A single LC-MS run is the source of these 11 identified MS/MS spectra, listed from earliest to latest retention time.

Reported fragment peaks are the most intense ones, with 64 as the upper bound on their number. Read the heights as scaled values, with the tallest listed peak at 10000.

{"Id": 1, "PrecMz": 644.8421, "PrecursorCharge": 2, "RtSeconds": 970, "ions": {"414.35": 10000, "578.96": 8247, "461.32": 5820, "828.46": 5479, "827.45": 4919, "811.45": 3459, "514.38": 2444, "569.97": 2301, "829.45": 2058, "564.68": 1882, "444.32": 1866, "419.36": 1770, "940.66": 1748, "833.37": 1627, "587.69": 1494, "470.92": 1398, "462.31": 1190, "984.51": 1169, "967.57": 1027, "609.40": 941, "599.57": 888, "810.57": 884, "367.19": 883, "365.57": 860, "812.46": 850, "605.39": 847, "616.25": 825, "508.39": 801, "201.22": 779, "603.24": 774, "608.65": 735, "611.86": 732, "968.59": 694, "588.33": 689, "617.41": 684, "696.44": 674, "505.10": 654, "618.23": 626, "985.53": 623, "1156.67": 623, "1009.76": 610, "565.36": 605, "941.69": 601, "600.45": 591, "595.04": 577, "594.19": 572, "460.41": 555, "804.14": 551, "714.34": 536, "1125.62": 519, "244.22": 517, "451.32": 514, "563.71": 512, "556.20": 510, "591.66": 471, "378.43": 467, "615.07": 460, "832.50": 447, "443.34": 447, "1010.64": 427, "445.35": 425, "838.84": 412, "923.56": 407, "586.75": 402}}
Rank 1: [iTRAQ8plex]-RPPGDISEN - very strong, 98%
Matched intensity: 61%
Bonds covered: 5 of 8
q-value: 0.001
Matched peaks: b5²⁺ 414.35, b8²⁺ 578.96, b1 461.32, y8 828.46, b5 827.45, y8-NH3 811.45, b7²⁺ 514.38, y8 isotope 829.45, y4-H2O 444.32, b6 940.66, b6²⁺ 470.92, y4 462.31, y8-NH3 isotope 812.46, y6-H2O 616.25, b8 1156.67, b7-H2O 1009.76, b6 isotope 941.69, y7-NH3 714.34, y2-H2O 244.22, b6-NH3 923.56

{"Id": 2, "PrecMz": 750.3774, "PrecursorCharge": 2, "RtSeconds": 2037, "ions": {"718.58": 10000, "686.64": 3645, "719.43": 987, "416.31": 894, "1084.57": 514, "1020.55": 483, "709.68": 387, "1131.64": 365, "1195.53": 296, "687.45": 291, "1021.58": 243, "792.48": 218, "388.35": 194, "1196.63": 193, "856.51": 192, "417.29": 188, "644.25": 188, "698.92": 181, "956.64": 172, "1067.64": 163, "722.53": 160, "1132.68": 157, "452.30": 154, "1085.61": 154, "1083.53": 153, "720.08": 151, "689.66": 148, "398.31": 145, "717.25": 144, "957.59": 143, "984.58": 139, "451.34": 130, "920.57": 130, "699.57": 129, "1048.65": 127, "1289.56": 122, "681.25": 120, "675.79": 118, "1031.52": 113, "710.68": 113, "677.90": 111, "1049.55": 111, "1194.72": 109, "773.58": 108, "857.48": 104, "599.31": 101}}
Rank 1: [iTRAQ8plex]-M[Oxidation]QM[Oxidation]EIDQLR - strong, 90%
Matched intensity: 10%
Bonds covered: 1 of 8
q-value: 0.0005
Matched peaks: y3 416.31, b6 1084.57, b7-NH3 1195.53, b7-NH3 isotope 1196.63, y3 isotope 417.29, b6 isotope 1085.61

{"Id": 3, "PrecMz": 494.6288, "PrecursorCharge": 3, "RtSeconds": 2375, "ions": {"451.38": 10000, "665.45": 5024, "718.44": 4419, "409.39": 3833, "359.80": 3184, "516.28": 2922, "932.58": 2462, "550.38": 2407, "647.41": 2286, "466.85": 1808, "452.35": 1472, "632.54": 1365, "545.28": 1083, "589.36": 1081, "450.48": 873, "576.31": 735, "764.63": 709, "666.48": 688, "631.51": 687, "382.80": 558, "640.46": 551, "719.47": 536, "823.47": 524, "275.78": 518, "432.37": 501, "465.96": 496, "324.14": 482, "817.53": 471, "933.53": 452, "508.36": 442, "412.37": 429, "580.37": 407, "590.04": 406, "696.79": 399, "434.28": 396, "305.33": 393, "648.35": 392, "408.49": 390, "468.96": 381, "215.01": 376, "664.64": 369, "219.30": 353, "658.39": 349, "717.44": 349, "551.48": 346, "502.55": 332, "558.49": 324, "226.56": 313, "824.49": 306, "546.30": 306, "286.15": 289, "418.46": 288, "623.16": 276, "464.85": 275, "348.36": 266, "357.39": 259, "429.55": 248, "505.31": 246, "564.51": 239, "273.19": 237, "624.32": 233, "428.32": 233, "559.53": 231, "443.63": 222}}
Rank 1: [iTRAQ8plex]-EAAAAVDVK[iTRAQ8plex] - very strong, 99%
Matched intensity: 71%
Bonds covered: 8 of 8
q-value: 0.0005
Matched peaks: y1 451.38, y3 665.45, b5 718.44, b6²⁺ 409.39, b5²⁺ 359.80, b8²⁺ 516.28, b7 932.58, y2 550.38, b4 647.41, b7²⁺ 466.85, y1 isotope 452.35, b3 576.31, y3 isotope 666.48, y4²⁺ 382.80, b5 isotope 719.47, b6 817.53, b7 isotope 933.53, b1 434.28, b4 isotope 648.35, y2 isotope 551.48, y5²⁺ 418.46, b2 505.31

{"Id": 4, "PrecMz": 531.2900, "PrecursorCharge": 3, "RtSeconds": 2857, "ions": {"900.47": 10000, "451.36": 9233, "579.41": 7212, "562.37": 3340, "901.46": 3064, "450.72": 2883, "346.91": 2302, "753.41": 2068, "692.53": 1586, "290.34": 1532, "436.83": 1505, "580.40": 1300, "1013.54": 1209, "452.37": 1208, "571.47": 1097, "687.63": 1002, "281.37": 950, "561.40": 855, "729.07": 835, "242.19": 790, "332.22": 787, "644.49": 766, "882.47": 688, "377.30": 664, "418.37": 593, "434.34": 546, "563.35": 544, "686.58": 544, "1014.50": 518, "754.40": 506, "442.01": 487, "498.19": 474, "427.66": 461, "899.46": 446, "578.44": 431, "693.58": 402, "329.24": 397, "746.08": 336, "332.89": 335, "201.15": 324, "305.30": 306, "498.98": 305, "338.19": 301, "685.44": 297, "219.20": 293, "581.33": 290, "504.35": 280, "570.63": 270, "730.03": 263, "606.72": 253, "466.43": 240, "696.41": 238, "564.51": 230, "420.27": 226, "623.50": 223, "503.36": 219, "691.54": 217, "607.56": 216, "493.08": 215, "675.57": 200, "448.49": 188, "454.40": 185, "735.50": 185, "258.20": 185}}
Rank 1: [iTRAQ8plex]-EM[Oxidation]DGFLQK[iTRAQ8plex] - very strong, 99%
Matched intensity: 74%
Bonds covered: 5 of 7
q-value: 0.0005
Matched peaks: b5 900.47, y1 451.36, y2 579.41, b7-H2O²⁺ or y2-NH3 562.37, b5 isotope 901.46, b5²⁺ 450.72, y3²⁺ 346.91, b4 753.41, y3 692.53, y2²⁺ 290.34, y2 isotope 580.40, b6 1013.54, y1 isotope 452.37, b7²⁺ 571.47, y2-H2O 561.40, b5-H2O 882.47, b4²⁺ 377.30, b6 isotope 1014.50, b4 isotope 754.40, y3 isotope 693.58, b3 696.41, y4²⁺ 420.27

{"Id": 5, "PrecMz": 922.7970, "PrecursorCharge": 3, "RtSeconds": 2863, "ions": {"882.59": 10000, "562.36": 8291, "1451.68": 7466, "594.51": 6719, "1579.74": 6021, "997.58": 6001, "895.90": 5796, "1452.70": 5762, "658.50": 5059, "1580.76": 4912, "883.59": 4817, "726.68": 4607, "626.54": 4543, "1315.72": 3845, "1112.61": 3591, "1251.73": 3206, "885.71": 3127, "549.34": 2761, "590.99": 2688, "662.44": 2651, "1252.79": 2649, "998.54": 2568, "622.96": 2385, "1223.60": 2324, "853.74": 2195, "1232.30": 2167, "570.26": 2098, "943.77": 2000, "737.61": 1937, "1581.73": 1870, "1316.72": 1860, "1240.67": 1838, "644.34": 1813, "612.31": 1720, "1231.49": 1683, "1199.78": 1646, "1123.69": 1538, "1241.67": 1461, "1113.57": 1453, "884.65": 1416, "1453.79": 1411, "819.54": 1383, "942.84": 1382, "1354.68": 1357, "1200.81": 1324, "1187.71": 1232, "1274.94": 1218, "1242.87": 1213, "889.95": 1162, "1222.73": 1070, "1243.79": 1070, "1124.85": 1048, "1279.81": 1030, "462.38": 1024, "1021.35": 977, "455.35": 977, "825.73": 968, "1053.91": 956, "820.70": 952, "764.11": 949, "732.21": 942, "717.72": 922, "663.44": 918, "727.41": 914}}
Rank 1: [iTRAQ8plex]-K[iTRAQ8plex]TSM[Oxidation]DGAPNQDDGYLSLSSR - very strong, 99%
Matched intensity: 59%
Bonds covered: 12 of 19
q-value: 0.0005
Matched peaks: y8 882.59, y13 1451.68, b5²⁺ 594.51, y15 1579.74, y9 997.58, y13 isotope 1452.70, b7²⁺ 658.50, y15 isotope 1580.76, y8 isotope 883.59, y13²⁺ 726.68, b7 1315.72, y10 1112.61, b11²⁺ 885.71, y5 549.34, y6 662.44, y9 isotope 998.54, b6²⁺ 622.96, y11-NH3 1223.60, b1 737.61, b7 isotope 1316.72, y11 1240.67, y11 isotope 1241.67, y10 isotope 1113.57, y12 1354.68, b5 1187.71, y4 462.38, b9²⁺ 764.11, y6 isotope 663.44

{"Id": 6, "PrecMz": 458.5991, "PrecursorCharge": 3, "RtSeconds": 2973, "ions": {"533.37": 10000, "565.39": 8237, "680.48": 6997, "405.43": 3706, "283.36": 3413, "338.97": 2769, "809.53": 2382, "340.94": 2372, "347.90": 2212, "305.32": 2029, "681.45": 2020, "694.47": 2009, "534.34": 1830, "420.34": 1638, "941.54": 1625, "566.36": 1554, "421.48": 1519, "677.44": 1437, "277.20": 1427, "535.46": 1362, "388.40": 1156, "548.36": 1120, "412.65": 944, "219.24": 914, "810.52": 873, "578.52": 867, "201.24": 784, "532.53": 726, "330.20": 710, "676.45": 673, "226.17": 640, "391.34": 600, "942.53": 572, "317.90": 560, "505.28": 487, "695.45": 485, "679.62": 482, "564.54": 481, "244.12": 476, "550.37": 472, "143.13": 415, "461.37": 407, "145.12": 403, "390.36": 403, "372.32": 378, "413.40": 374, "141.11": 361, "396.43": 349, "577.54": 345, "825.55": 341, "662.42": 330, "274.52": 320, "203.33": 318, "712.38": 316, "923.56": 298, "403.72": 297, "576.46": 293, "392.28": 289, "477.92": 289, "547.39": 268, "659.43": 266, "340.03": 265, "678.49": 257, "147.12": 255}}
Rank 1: [iTRAQ8plex]-M[Oxidation]LDGSVK[iTRAQ8plex] - strong, 95%
Matched intensity: 67%
Bonds covered: 4 of 6
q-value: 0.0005
Matched peaks: y2-NH3 533.37, b2 565.39, b3 680.48, y5²⁺ 405.43, b2²⁺ 283.36, y4-H2O²⁺ 338.97, y5 809.53, b3²⁺ 340.94, y4²⁺ 347.90, b3 isotope 681.45, y4 694.47, y2-NH3 isotope 534.34, b2 isotope 566.36, y4-NH3 677.44, b5²⁺ 412.65, y5 isotope 810.52, y4 isotope 695.45, y2 550.37, b3-H2O 662.42, b6 923.56, b2-H2O 547.39, y4-NH3 isotope 678.49

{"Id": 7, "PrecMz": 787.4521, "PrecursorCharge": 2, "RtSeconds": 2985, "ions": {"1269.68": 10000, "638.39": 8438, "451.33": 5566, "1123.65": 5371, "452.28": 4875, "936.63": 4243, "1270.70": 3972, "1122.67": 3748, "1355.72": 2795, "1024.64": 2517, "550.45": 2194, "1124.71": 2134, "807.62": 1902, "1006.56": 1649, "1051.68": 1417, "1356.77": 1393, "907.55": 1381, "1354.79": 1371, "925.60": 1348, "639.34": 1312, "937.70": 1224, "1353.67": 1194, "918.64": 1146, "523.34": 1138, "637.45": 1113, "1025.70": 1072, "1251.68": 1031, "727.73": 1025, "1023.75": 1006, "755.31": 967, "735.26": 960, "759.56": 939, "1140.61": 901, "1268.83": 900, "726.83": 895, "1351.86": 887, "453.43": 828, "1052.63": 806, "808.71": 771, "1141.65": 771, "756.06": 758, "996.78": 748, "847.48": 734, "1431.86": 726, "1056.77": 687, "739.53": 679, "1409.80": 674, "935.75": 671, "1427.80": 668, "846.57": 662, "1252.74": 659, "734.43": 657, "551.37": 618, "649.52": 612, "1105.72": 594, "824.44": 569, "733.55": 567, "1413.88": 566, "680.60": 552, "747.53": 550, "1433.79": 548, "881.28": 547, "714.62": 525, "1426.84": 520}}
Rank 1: [iTRAQ8plex]-FADEGTVVK[iTRAQ8plex] - very strong, 99%
Matched intensity: 51%
Bonds covered: 8 of 8
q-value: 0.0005
Matched peaks: b3 638.39, y1 451.33, b8 1123.65, y6 936.63, y8 1122.67, b7 1024.64, y2 550.45, b8 isotope 1124.71, y5 807.62, b7-H2O 1006.56, y7 1051.68, b6-H2O 907.55, b6 925.60, b3 isotope 639.34, y6 isotope 937.70, y6-H2O 918.64, b2 523.34, b7 isotope 1025.70, y7 isotope 1052.63, y5 isotope 808.71, a4 739.53, y2 isotope 551.37, y3 649.52, b5 824.44, y4-NH3 733.55

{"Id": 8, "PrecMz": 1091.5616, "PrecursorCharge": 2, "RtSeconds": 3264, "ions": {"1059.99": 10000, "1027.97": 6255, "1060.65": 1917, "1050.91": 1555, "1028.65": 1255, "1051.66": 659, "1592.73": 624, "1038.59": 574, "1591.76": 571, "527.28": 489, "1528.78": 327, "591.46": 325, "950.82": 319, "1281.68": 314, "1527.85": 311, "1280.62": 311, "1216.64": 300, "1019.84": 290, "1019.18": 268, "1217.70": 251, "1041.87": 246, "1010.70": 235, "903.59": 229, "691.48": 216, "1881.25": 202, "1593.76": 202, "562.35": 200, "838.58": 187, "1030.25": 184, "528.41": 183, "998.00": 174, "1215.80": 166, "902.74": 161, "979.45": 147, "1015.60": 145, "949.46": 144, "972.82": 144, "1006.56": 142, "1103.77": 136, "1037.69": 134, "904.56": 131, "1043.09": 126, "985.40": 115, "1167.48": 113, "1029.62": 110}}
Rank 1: [iTRAQ8plex]-GAEEM[Oxidation]ETVIPVDIM[Oxidation]RR - strong, 90%
Matched intensity: 9%
Bonds covered: 4 of 15
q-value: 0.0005
Matched peaks: b12 isotope 1592.73, b12 1591.76, y4 591.46, b9 isotope 1281.68, b9 1280.62, b4 691.48, b3 562.35, b6-H2O 949.46

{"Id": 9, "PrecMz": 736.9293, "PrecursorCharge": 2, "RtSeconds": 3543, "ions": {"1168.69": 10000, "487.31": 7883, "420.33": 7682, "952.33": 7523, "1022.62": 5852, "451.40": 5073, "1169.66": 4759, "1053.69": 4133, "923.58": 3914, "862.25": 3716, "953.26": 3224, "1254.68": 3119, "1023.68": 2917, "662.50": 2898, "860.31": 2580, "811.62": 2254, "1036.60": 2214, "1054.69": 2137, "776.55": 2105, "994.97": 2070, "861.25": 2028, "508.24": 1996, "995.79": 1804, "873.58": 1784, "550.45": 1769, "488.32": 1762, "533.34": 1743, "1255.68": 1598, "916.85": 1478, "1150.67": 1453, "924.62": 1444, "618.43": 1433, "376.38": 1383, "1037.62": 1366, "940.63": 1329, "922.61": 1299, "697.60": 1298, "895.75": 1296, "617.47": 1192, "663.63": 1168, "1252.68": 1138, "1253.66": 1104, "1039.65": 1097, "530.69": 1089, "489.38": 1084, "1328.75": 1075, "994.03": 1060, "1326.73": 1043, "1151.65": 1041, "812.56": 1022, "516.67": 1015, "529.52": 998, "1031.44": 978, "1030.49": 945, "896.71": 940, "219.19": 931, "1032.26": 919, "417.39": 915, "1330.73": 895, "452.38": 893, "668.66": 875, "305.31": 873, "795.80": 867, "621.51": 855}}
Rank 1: [iTRAQ8plex]-DLENFVK[iTRAQ8plex] - very strong, 99%
Matched intensity: 36%
Bonds covered: 6 of 6
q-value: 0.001
Matched peaks: b1 420.33, b6 1022.62, y1 451.40, y6 1053.69, b5 923.58, b6 isotope 1023.68, b3 662.50, y4 811.62, y6 isotope 1054.69, b4 776.55, y2 550.45, b2 533.34, b5 isotope 924.62, y5 940.63, y5-H2O 922.61, y3 697.60, b3 isotope 663.63, y4 isotope 812.56, y1 isotope 452.38

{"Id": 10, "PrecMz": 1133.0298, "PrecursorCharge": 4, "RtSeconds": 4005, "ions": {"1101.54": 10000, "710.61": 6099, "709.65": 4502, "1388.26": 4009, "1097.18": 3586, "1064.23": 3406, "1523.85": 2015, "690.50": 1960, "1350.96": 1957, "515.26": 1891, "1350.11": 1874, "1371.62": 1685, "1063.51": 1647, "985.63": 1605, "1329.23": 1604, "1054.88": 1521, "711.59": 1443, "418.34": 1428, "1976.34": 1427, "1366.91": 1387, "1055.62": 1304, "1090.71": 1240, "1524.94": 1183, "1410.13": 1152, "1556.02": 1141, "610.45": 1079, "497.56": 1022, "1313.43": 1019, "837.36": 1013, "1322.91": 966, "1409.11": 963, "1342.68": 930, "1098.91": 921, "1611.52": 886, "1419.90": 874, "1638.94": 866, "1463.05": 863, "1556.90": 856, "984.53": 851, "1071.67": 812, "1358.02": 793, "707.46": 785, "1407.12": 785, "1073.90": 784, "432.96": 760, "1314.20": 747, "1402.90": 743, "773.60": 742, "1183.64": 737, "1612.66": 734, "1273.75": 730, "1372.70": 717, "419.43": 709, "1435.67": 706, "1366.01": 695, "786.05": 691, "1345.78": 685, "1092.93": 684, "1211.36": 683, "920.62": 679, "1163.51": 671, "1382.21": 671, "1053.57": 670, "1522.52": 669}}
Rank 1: [iTRAQ8plex]-LSGQM[Oxidation]FSTGSGNTYAYGVM[Oxidation]DSGYRQDLSPEEAYDLARR - strong, 90%
Matched intensity: 26%
Bonds covered: 12 of 37
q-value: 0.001
Matched peaks: y12²⁺ 710.61, b4 690.50, y4 515.26, y37³⁺ 1371.62, y18²⁺ 1063.51, b1 418.34, b26²⁺ 1556.02, y10²⁺ 610.45, y8²⁺ 497.56, b5 837.36, y36³⁺ 1342.68, y12 1419.90, b6 984.53, b7 1071.67, y7²⁺ 432.96, b7-H2O 1053.57

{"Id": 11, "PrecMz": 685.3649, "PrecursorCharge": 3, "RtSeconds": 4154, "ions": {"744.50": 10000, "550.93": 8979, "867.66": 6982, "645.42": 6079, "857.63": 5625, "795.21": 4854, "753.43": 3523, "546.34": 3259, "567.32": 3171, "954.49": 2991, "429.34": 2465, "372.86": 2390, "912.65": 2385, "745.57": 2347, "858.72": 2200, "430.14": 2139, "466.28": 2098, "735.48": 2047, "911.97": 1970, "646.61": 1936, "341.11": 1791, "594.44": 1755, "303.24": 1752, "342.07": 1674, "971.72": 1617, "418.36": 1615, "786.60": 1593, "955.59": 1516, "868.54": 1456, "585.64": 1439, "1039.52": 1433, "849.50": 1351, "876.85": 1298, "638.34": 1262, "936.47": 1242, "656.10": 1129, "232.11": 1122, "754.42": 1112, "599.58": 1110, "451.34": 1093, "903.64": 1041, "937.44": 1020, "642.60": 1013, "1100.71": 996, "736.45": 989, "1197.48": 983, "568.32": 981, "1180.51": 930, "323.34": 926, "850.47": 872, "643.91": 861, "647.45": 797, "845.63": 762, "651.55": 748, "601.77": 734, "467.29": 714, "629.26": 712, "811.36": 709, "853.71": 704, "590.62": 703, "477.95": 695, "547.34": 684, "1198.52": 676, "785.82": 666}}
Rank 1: [iTRAQ8plex]-LQVVLNESNADTYAGR - very strong, 99%
Matched intensity: 72%
Bonds covered: 13 of 15
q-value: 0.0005
Matched peaks: b4 or b11²⁺ 744.50, b7²⁺ 550.93, b13-H2O²⁺ 867.66, b3 645.42, b5 857.63, b12²⁺ 795.21, y7 753.43, b2 546.34, y5 567.32, y9 954.49, b5 isotope 858.72, y4 466.28, b11-H2O²⁺ or y7-H2O 735.48, b14²⁺ 911.97, b3 isotope 646.61, b8²⁺ 594.44, y3 303.24, b6 971.72, b1 418.36, y9 isotope 955.59, b8-H2O²⁺ 585.64, b13²⁺ 876.85, y9-H2O 936.47, y12²⁺ 656.10, y2 232.11, y7 isotope 754.42, y11²⁺ 599.58, b9-H2O²⁺ 642.60, b7 1100.71, y11 1197.48, y5 isotope 568.32, y11-NH3 1180.51, b9²⁺ 651.55, y4 isotope 467.29, y9²⁺ 477.95, b2 isotope 547.34, y11 isotope 1198.52

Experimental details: Organism(s): Rattus rattus. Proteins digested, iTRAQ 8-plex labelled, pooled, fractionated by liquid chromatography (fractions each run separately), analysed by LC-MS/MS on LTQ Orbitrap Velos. The sample: material: INS-1E insulinoma cells; strain: INS-1E. Protease for the digest: trypsin. The instrument was LTQ Orbitrap Velos, and the fragmentation method was CID. Fragment masses are of low resolution, good to about 0.5 m/z.